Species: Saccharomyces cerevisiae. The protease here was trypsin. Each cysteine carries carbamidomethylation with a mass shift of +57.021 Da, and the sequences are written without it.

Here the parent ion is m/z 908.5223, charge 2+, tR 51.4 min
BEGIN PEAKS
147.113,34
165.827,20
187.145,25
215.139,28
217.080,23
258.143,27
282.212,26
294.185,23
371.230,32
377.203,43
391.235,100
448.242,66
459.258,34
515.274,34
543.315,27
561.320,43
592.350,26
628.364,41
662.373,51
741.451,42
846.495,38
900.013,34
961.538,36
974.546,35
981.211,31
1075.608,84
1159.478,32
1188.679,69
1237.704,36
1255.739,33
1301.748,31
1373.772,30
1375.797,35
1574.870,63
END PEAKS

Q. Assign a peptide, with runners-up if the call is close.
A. KLEGSILTQALTLATEK
Match confidence: 0.99

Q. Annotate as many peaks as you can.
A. y10+ (1075.608), y11+ (1188.679), y4+ (448.242), y15+ (1574.870), y6+ (662.373), y3+ (377.203), y5+ (561.320), b7+ (741.451), b6+ (628.364), y8+ (846.495), b12-H2O+ (1237.704), y9+ (974.546), y1+ (147.113), parent-NH3++ (900.013), b5+ (515.274), b12+ (1255.739), b3+ (371.230), y12+ (1301.748), internal LT (215.139), y2-H2O+ (258.143), y5-H2O+ (543.315), internal LT-CO (187.145)

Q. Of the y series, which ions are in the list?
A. y1, y3, y4, y5, y6, y8, y9, y10, y11, y12 and y15.

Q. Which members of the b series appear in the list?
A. b3, b5, b6, b7 and b12.

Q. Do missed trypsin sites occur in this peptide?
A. The missed-cleavage count is 1, with no cut after K1.